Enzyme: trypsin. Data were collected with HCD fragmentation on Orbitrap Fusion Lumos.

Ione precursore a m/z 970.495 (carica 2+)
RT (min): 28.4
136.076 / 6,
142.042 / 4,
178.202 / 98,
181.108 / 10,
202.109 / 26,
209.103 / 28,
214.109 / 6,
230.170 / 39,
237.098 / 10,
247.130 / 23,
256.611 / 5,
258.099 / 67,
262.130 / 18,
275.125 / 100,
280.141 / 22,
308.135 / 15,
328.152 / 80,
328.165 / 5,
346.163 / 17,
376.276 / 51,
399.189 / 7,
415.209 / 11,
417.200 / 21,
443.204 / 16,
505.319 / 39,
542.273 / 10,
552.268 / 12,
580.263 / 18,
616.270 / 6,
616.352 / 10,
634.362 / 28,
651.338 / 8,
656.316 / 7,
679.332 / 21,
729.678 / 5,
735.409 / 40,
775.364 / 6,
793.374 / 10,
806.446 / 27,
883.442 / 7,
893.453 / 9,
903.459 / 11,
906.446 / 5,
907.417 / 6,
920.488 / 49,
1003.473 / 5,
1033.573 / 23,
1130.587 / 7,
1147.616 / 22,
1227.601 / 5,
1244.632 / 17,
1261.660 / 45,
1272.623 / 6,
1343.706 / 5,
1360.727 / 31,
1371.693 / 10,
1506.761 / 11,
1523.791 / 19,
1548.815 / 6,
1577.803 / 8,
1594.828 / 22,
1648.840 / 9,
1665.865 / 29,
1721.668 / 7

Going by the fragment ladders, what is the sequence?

Precursor m/z 970.495, charge 2+, neutral mass 1938.975 Da.

We read the y series from the C-terminus, starting from water plus a proton (19.018):
y1 376.276: +357.258 = K(+229.16)
y2 505.319: +129.043 = E
y3 634.362: +129.043 = E
y4 735.409: +101.047 = T
y5 806.446: +71.037 = A
y6 920.488: +114.042 = N
y7 1033.573: +113.085 = L/I
y8 1147.616: +114.043 = N
y9 1261.660: +114.044 = N
y10 1360.727: +99.067 = V
y11 1523.791: +163.064 = Y
y12 1594.828: +71.037 = A
y13 1665.865: +71.037 = A
Final y -> MH+: 274.12 = a mass that would fit H + H

b series, reading in from the N-terminus, initial value a proton (1.007):
b2 275.125: +274.118 = a mass that would fit H + H
b3 346.163: +71.038 = A
b4 417.200: +71.037 = A
b5 580.263: +163.063 = Y
b6 679.332: +99.069 = V
b7 793.374: +114.042 = N
b8 907.417: +114.043 = N

Sequence with mass gaps: {274.118}AAYVNNLNATEEK(+229.16). Leu and Ile weigh the same, so both are written L.

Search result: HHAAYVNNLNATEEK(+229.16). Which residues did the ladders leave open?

Gap 274.118 -> HH (274.118)
Total: 1938.975 Da calculated, 1938.975 Da from the precursor.

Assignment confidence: secure
Explained peaks: 136.076: imm. Y | 181.108: int(HA-28) | 209.103: int(HA) | 230.170: tag ion | 247.130: a2 | 275.125: b2 | 280.141: int(HAA) | 328.152: b3-18 | 328.165: int(VNN) | 346.163: b3 | 376.276: y1 | 399.189: b4-18 | 417.200: b4 | 443.204: int(HAAY) | 505.319: y2 | 552.268: a5 | 580.263: b5 | 616.352: y3-18 | 634.362: y3 | 651.338: a6 | 679.332: b6 | 735.409: y4 | 775.364: b7-18 | 793.374: b7 | 806.446: y5 | 893.453: y14-17^2+ | 903.459: y6-17 | 907.417: b8 | 920.488: y6 | 1003.473: b9-17 | 1033.573: y7 | 1130.587: y8-17 | 1147.616: y8 | 1244.632: y9-17 | 1261.660: y9 | 1343.706: y10-17 | 1360.727: y10 | 1506.761: y11-17 | 1523.791: y11 | 1577.803: y12-17 | 1594.828: y12 | 1648.840: y13-17 | 1665.865: y13